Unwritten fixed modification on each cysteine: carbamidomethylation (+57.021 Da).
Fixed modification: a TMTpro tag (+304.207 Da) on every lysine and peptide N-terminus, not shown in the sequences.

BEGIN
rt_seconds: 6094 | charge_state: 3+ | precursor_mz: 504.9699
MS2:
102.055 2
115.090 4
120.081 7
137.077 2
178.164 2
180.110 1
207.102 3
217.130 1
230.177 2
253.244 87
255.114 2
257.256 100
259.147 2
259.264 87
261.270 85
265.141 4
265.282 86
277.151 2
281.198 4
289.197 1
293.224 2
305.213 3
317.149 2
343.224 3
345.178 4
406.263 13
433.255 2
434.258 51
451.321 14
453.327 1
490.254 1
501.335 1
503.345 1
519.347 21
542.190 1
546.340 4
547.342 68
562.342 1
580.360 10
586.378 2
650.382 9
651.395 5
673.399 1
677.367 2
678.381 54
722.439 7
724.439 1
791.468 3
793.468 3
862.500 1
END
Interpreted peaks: {"y1 +K": 451.32, "y2 +E": 580.36, "y3 +A": 651.40, "y4 +A": 722.44, "b1 +E": 434.26, "b2 +I": 547.34, "b3 +M": 678.38, "b4 +I": 791.47, "b5 +A": 862.50, "a1": 406.26, "a2": 519.35, "a3": 650.38, "immonium E": 102.06, "whole tag": 305.21}
Rank 1: EIMIAAEK
Match probability: 0.99
Calculated mass: 1511.8878 Da | Precursor error: +0.0 ppm | Share of listed intensity explained: 34% | Bond coverage: 7 of 7 | Taxon: Cricetulus griseus | Observed mass: 1511.888 Da | Residues whose order the peaks leave open: none

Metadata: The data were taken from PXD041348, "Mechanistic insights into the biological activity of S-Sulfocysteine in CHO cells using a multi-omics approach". Sample organism: Cricetulus griseus. Conditions of this sample: run type: fraction series; strain: CHO-K1 GS; material: cells; extract: tryptic peptides, high pH reversed-phase fraction; fraction: fraction 2. Digestion of the proteins employed trypsin. Instrument for these spectra: timsTOF Pro.